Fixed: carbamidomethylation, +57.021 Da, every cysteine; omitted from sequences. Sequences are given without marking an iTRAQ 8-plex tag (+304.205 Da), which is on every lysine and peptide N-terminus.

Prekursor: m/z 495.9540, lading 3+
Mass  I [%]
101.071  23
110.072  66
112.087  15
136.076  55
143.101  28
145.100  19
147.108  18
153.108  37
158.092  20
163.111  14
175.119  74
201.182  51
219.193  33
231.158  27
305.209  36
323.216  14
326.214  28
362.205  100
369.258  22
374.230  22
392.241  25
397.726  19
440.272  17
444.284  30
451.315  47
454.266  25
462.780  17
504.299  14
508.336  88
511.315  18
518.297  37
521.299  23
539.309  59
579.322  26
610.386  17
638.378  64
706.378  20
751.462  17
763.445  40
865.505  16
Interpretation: RFN[Deamidated]ALQYLR
P(correct): 0.98
Molecular formula: C61[13C]7H108N19[15N]O17
Theoretical neutral mass: 1484.8407 Da
Matched intensity: 39%
Bonds covered: 6 of 8
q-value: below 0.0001
Protein match: Lumican (LUM, P51884)
Location: 227-235
Protein's organism: Homo sapiens
Neutral mass: 1484.840 Da
Matched peaks: y1 +R (175.119) | y4 +QYL (579.322) | y6 +AL (763.445) | b1(2+) +R (231.158) | b3(2+) +FN[Deamidated] (362.205) | b4(2+) +A (397.726) | b5(2+) +L (454.266) | b6(2+) +Q (518.297) | y1-NH3 (158.092) | b3-NH3 (706.378) | imm. Q (101.071) | imm. R-NH3 (112.087) | imm. Y (136.076) | cleaved tag (305.209)

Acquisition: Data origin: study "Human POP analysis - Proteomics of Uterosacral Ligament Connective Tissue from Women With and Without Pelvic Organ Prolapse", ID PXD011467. The sample under study is from Homo sapiens. Sample details: material: uterosacral ligament connective tissue. The peptides come from proteins digested with trypsin. Mass spectrometer used: Q Exactive.